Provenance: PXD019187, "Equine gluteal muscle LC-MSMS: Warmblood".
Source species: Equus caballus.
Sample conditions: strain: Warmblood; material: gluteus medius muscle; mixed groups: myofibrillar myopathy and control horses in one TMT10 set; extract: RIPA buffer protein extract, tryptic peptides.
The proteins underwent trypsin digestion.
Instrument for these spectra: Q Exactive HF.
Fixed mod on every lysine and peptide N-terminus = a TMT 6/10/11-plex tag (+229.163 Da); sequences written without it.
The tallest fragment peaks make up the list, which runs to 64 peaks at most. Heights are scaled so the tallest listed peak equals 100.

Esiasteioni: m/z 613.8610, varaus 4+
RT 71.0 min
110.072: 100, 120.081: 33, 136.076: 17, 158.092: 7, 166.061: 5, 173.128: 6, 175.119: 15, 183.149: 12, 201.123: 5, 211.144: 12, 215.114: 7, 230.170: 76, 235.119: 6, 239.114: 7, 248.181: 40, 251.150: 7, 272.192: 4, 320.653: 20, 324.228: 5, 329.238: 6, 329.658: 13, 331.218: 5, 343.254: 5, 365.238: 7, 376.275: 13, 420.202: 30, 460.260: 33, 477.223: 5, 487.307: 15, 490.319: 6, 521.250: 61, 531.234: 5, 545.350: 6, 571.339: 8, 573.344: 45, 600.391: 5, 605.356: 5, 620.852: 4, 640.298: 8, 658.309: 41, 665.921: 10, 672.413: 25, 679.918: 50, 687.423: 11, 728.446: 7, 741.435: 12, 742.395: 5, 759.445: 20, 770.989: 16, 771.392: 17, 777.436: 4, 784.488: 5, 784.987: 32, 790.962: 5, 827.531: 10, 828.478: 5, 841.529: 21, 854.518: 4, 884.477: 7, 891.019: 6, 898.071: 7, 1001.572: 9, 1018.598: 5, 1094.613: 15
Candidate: TEIVSLEKPLLLHTGMGR (firm, 99%)
Mods: only the fixed ones
Monoisotopic mass: 2451.4289 Da
Mass error: -5.7 ppm
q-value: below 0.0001
Neutral mass: 2451.415 Da
Residues the ladder does not order: G15-G17
Annotated peaks: [(175.119, "y1"), (420.202, "y4"), (521.250, "y5"), (658.309, "y6"), (329.658, "y6²⁺"), (771.392, "y7"), (884.477, "y8"), (1094.613, "y10"), (790.962, "y12²⁺"), (891.019, "y14²⁺"), (331.218, "b1"), (460.260, "b2"), (573.344, "b3"), (672.413, "b4"), (759.445, "b5"), (1001.572, "b7"), (679.918, "b8²⁺"), (728.446, "b9²⁺"), (784.987, "b10²⁺"), (841.529, "b11²⁺"), (898.071, "b12²⁺"), (158.092, "y1-NH3"), (215.114, "y2-NH3"), (640.298, "y6-H2O"), (320.653, "y6-H2O²⁺"), (741.435, "b5-H2O"), (854.518, "b6-H2O"), (545.350, "a3"), (173.128, "int(SL-CO)"), (183.149, "int(PL-CO)"), (201.123, "int(SL)"), (211.144, "int(PL)"), (239.114, "int(HT)"), (251.150, "int(LH)"), (324.228, "int(PLL)"), (487.307, "int(EK)"), (600.391, "int(LEK)"), (687.423, "int(SLEK)"), (110.072, "imm(H)"), (230.170, "tag ion")]